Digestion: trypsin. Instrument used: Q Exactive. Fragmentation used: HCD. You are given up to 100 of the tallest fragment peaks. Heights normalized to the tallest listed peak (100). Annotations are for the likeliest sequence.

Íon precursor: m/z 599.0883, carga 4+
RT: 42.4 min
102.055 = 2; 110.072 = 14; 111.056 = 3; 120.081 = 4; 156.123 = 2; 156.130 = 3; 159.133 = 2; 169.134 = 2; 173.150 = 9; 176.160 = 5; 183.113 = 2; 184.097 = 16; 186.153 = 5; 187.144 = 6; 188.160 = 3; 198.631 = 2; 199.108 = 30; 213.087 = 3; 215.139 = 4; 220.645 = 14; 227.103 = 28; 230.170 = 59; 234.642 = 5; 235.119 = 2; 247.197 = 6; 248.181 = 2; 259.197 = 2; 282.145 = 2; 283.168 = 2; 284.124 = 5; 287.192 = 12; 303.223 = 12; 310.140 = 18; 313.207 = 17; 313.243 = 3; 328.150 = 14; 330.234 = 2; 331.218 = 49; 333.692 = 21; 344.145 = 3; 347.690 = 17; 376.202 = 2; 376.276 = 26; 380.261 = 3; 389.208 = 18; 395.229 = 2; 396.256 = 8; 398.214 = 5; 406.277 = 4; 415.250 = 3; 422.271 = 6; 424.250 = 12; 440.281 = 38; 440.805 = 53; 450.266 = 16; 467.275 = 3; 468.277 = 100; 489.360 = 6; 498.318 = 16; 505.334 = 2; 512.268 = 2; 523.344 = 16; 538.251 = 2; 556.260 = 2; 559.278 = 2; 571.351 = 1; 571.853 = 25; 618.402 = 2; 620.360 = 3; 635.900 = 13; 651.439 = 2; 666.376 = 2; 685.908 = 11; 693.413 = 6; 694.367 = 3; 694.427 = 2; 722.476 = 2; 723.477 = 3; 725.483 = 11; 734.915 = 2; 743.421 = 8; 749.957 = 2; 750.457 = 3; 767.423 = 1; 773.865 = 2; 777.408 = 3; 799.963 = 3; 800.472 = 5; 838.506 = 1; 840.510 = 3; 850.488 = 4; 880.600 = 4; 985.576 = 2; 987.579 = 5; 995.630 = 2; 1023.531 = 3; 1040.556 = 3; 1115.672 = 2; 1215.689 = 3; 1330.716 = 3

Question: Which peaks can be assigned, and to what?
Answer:
  376.276 y1
  523.344 y2
  880.600 y3
  440.805 y3++
  995.630 y4
  498.318 y4++
  571.853 y5++
  685.908 y6++
  743.421 y7++
  799.963 y8++
  850.488 y9++
  331.218 b1
  468.277 b2
  234.642 b2++
  283.168 b3++
  694.367 b4
  347.690 b4++
  398.214 b5++
  1023.531 b7
  512.268 b7++
  505.334 y2-H2O
  734.915 y7-NH3++
  450.266 b2-H2O
  777.408 b5-H2O
  389.208 b5-H2O++
  303.223 a1
  440.281 a2
  666.376 a4
  187.144 internal TL-CO
  199.108 internal PE-CO
  215.139 internal TL
  227.103 internal PE
  235.119 internal HP
  310.140 internal PET-H2O
  328.150 internal PET
  344.145 internal DK(+100.02)
  556.260 internal PETLD
  620.360 internal FDK(+229.16)
  102.055 Imm-E
  110.072 Imm-H
  120.081 Imm-F
  230.170 whole tag
  800.472 y8++ isotope

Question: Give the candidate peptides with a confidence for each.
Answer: (+229.16)-THPETLDK(+100.02)FDK(+229.16)FK(+229.16) - 90%

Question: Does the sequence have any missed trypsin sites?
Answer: Yes; the enzyme missed 1, after K11.